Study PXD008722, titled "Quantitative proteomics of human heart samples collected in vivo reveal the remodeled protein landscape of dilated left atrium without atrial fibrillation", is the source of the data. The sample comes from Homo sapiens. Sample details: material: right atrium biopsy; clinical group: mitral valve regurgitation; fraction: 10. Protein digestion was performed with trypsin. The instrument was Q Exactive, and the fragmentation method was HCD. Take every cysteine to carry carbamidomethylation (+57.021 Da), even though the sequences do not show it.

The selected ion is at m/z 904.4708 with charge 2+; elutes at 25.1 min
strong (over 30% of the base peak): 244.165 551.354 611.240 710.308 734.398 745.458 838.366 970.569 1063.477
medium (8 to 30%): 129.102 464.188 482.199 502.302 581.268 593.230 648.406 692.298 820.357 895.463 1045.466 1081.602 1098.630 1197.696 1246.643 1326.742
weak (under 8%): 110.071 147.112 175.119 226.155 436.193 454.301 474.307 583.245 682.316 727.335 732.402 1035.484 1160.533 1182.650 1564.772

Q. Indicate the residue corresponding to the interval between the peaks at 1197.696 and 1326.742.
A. Delta = 129.046; match: glutamate (E) (residue mass 129.043).

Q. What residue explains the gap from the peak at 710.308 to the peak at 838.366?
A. The match is glutamine (Q): gap 128.058, residue mass 128.059.

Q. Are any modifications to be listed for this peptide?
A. Nope.

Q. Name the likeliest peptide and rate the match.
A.
1. EQSHEVQPGAPPPPLPK | high, 99%

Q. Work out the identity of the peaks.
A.
  110.071 imm. H
  129.102 y1-H2O
  147.112 y1
  226.155 y2-H2O
  244.165 y2
  454.301 y4
  464.188 b4-H2O
  482.199 b4
  502.302 int PPPPL
  551.354 y5
  583.245 a5
  593.230 b5-H2O
  611.240 b5
  648.406 y6
  682.316 a6
  692.298 b6-H2O
  710.308 b6
  732.402 y14^2+
  745.458 y7
  820.357 b7-H2O
  838.366 b7
  895.463 parent-H2O^2+
  970.569 y10
  1035.484 a10
  1045.466 b10-H2O
  1063.477 b10
  1081.602 y11-NH3
  1098.630 y11
  1160.533 b11
  1197.696 y12
  1326.742 y13
  1564.772 b15

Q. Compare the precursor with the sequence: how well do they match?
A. The error is +0.3 ppm, given a calculated m/z of 904.4705.

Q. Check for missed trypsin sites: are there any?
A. The peptide contains none.